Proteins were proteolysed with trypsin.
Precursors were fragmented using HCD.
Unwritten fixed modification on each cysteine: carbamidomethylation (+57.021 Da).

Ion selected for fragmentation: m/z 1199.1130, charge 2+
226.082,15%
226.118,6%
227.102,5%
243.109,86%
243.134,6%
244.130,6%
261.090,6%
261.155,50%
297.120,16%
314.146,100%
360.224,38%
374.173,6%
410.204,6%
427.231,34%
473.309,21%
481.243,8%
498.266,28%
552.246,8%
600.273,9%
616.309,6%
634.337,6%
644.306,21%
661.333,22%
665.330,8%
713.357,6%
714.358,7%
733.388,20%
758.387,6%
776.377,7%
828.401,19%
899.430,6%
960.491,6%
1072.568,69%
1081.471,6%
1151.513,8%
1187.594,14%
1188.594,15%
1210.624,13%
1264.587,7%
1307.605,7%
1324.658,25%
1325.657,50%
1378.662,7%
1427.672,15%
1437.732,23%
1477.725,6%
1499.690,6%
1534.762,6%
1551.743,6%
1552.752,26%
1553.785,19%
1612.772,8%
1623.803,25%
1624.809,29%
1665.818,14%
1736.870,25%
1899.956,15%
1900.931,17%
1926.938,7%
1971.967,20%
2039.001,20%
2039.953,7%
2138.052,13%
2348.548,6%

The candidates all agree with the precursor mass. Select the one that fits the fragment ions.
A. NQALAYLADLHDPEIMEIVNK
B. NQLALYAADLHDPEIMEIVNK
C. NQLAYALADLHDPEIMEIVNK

Selected: A, NQALAYLADLHDPEIMEIVNK.

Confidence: 99%
Labelled peaks:
ion	m/z
b3	314.146
b2	243.109
y9	1072.568
b12	1325.657
y2	261.155
y3	360.224
b4	427.231
y14 isotope	1624.809
b5	498.266
y13	1552.752
y11	1324.658
y14	1623.803
y15	1736.870
y12	1437.732
b6	661.333
y4	473.309
b6-NH3	644.306
y6	733.388
b3-NH3	297.120
y16	1899.956
b2-NH3	226.082
y10 isotope	1188.594
y10	1187.594
b11	1210.624
y19-NH3	2138.052
int PEIME	600.273
b5-NH3	481.243
b14(2+)	776.377
y2-NH3	244.130
b9	960.491
int EIM	374.173
b4-NH3	410.204
b14	1551.743
int PEIMEI	713.357
int ME	261.090
y13-H2O	1534.762
int EI	243.134
int PE	227.102